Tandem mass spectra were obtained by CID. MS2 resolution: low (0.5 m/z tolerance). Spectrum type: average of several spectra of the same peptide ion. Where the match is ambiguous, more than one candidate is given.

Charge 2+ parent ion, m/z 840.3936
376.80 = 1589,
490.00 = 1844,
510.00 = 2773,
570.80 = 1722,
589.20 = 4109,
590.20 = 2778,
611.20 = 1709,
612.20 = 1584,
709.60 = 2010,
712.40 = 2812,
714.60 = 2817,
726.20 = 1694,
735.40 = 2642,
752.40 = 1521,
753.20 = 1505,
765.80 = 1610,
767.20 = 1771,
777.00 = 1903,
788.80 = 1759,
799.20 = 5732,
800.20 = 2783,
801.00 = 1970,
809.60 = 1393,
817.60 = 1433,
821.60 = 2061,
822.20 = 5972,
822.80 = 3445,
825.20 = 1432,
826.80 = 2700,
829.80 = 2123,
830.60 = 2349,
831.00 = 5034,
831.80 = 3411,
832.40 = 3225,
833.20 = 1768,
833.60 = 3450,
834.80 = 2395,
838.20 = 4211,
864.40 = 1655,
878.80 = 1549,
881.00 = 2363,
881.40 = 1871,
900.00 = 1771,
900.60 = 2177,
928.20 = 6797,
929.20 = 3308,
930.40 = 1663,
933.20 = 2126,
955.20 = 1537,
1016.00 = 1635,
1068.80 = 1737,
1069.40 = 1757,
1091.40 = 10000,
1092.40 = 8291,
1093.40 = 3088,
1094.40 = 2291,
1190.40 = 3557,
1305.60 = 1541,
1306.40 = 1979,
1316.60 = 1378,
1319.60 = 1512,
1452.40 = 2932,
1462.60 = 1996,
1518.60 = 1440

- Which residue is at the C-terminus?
  K = lysine.

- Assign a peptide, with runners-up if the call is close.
  1. LNFDVYESTTYEAK, probability 0.99

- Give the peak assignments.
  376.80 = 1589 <?>,
490.00 = 1844 <b4>,
510.00 = 2773 <y4>,
570.80 = 1722 <?>,
589.20 = 4109 <b5>,
590.20 = 2778 <?>,
611.20 = 1709 <y5>,
612.20 = 1584 <?>,
709.60 = 2010 <?>,
712.40 = 2812 <y6>,
714.60 = 2817 <?>,
726.20 = 1694 <?>,
735.40 = 2642 <?>,
752.40 = 1521 <b6>,
753.20 = 1505 <?>,
765.80 = 1610 <?>,
767.20 = 1771 <?>,
777.00 = 1903 <?>,
788.80 = 1759 <?>,
799.20 = 5732 <y7>,
800.20 = 2783 <y7 isotope>,
801.00 = 1970 <?>,
809.60 = 1393 <?>,
817.60 = 1433 <?>,
821.60 = 2061 <?>,
822.20 = 5972 <?>,
822.80 = 3445 <?>,
825.20 = 1432 <?>,
826.80 = 2700 <?>,
829.80 = 2123 <?>,
830.60 = 2349 <?>,
831.00 = 5034 <p-H2O++>,
831.80 = 3411 <?>,
832.40 = 3225 <?>,
833.20 = 1768 <?>,
833.60 = 3450 <?>,
834.80 = 2395 <?>,
838.20 = 4211 <?>,
864.40 = 1655 <?>,
878.80 = 1549 <?>,
881.00 = 2363 <?>,
881.40 = 1871 <b7>,
900.00 = 1771 <?>,
900.60 = 2177 <?>,
928.20 = 6797 <y8>,
929.20 = 3308 <y8 isotope>,
930.40 = 1663 <?>,
933.20 = 2126 <?>,
955.20 = 1537 <?>,
1016.00 = 1635 <?>,
1068.80 = 1737 <?>,
1069.40 = 1757 <b9>,
1091.40 = 10000 <y9>,
1092.40 = 8291 <y9 isotope>,
1093.40 = 3088 <?>,
1094.40 = 2291 <?>,
1190.40 = 3557 <y10>,
1305.60 = 1541 <y11>,
1306.40 = 1979 <?>,
1316.60 = 1378 <?>,
1319.60 = 1512 <?>,
1452.40 = 2932 <y12>,
1462.60 = 1996 <b12>,
1518.60 = 1440 <?>

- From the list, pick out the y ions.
  y4, y5, y6, y7, y8, y9, y10, y11 and y12.

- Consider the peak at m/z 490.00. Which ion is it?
  m/z 490.00, ion b4, the first 4 residues (LNFD), charge 1+.

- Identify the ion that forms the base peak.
  The peak at m/z 1091.40 comes from y9, that is, the last 9 residues (YESTTYEAK), charge 1+.

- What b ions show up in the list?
  b4, b5, b6, b7, b9 and b12.